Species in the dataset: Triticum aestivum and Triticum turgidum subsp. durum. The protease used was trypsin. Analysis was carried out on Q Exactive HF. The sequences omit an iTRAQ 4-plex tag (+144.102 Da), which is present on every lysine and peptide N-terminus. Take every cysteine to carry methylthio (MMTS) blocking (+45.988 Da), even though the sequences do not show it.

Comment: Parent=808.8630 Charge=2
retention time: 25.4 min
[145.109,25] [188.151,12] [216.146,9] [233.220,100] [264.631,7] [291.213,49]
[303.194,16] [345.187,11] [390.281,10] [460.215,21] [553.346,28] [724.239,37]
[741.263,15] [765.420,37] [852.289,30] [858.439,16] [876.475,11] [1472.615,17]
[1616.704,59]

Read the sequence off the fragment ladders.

Neutral precursor mass: 1615.711 Da, from m/z 808.8630 at charge 2+.

Stepping through the y ions from the C-terminus, beginning from water plus a proton (19.018):
y1 291.213: +272.195 = K(+144.10)
y2 390.281: +99.068 = V
y3 553.346: +163.065 = Y
y5 765.420: +212.074 = a mass that would fit D + P
Last y ion to MH+: 851.30 = a gap of unknown composition

b series from the N-terminal end, starting value H+ (1.007):
b1 216.146: +215.139 = A with the terminal +144.10
b2 345.187: +129.041 = E
b3 460.215: +115.028 = D
b5 724.239: +264.024 = a mass that would fit C(+45.99) + D
b6 852.289: +128.050 = Q

What the steps support is AED<264.024>Q<212.074>YVK; they leave the rest open.

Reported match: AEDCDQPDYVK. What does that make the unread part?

264.024 = C[+45.9877]D (calculated 264.024)
212.074 = PD (calculated 212.080)
Calculated mass 1615.710 Da; observed 1615.711 Da.

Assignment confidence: 0.99
What each peak is:
- 1616.704: precursor
- 291.213: y1
- 724.239: b5
- 765.420: y5
- 852.289: b6
- 553.346: y3
- 145.109: cleaved tag
- 460.215: b3
- 188.151: a1
- 345.187: b2
- 390.281: y2
- 216.146: b1